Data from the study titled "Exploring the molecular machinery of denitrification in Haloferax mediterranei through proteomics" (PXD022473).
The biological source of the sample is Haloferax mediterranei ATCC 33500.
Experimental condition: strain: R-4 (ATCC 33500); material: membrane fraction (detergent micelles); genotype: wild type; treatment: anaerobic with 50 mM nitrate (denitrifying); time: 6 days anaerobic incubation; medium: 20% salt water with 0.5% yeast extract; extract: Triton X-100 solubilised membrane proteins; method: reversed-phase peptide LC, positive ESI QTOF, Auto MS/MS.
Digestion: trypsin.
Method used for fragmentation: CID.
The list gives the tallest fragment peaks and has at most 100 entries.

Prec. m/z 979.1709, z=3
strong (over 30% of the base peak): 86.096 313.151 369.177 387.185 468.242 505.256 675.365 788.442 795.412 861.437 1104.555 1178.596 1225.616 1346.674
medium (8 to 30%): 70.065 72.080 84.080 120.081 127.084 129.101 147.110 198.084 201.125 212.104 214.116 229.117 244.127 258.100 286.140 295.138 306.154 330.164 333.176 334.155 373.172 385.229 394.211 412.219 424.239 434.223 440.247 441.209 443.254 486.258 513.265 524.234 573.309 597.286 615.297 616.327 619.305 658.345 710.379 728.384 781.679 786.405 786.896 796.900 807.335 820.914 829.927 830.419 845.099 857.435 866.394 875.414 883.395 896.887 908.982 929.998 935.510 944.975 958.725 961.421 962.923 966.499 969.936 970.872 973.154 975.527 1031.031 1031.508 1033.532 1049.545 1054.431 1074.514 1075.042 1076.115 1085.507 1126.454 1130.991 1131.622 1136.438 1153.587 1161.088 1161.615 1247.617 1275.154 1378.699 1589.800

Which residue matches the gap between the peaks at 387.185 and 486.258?
That is a gap of 99.073, so it matches valine (V) (residue mass 99.068).

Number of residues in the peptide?
Peptide length = 27 residues.

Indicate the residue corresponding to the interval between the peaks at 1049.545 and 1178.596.
Measured gap 129.051 versus residue mass 129.043: a match to glutamate (E).

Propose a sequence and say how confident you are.
1) GDITVELFEDKVPNTVENFIGLATGEK: confident, 99%

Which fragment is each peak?
- y15(2+), 795.412
- imm(L/I), 86.096
- y8, 788.442
- y7, 675.365
- b5-H2O, 468.242
- y11, 1178.596
- b4, 387.185
- y22(2+), 1225.616
- internal PNT, 313.151
- b4-H2O, 369.177
- b12, 1346.674
- y5, 505.256
- y20(2+), 1104.555
- b6, 615.297
- internal PNT-H2O, 295.138
- imm(P), 70.065
- b3, 286.140
- y10, 1049.545
- y21(2+), 1161.088
- y5-H2O(2+), 244.127
- b6-H2O, 597.286
- b11, 1247.617
- y4, 434.223
- y15, 1589.800
- y15-H2O(2+), 786.405
- imm(V), 72.080
- internal PN, 212.104
- imm(F), 120.081
- y15-NH3(2+), 786.896
- y18(2+), 966.499
- b5, 486.258
- b15(2+), 829.927
- y1-H2O, 129.101
- imm(K-NH3), 84.080
- precursor-H2O(3+), 973.154
- y13, 1378.699
- internal DKVP, 440.247
- y9, 935.510
- b7-H2O, 710.379
- b7, 728.384
- y7-NH3, 658.345
- y23(2+), 1275.154
- y1, 147.110
- b19(2+), 1074.514
- y3, 333.176
- y19(2+), 1031.031
- internal EDK, 373.172
- y17(2+), 908.982
- b15-H2O(2+), 820.914
- internal DI, 229.117
- internal VPNT, 412.219
- internal DIT, 330.164
- b8-H2O, 857.435